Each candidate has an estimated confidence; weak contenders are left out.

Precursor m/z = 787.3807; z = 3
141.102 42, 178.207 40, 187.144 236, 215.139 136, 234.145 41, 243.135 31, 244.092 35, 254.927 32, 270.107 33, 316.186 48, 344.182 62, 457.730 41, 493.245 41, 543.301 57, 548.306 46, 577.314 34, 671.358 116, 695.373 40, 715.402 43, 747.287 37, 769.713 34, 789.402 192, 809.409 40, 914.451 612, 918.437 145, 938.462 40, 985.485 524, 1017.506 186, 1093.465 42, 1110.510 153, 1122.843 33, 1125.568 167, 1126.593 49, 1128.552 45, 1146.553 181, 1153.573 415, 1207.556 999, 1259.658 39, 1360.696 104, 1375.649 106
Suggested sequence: SRLWQQDAPAPGDENFSLNSK (0.99)
Calculated monoisotopic mass: 2359.1193 Da
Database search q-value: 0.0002
Source protein: Serrate RNA effector molecule homolog (LOC113496972, A0A7E5VVN6)
Protein positions: 568-588
Organism: Trichoplusia ni
Order not shown by the fragments: S1-W4, Q6-D7, P9-A10, G12-D13, S17-N19, S20-K21
Ion assignments: 234.145: y2; 244.092: internal QD; 270.107: internal PGD; 457.730: b7++; 493.245: b8++; 543.301: b4; 548.306: y5; 671.358: b5; 695.373: y6; 809.409: y7; 914.451: b7; 938.462: y8; 985.485: b8; 1093.465: y10-NH3; 1110.510: y10; 1128.552: y20-NH3++; 1153.573: b10; 1207.556: y11; 1375.649: y13

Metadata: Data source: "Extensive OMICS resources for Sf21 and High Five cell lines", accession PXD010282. Organisms in this study: Spodoptera frugiperda and Trichoplusia ni. Conditions of this sample: strain: High Five; material: cells; extract: tryptic peptides, high pH reversed-phase prefractionated; method: MaxQuant Andromeda peak list, HCD FTMS. Proteolysis: trypsin. These are deconvoluted peaks, so an ion of higher charge, the precursor included, can appear at its 1+ m/z.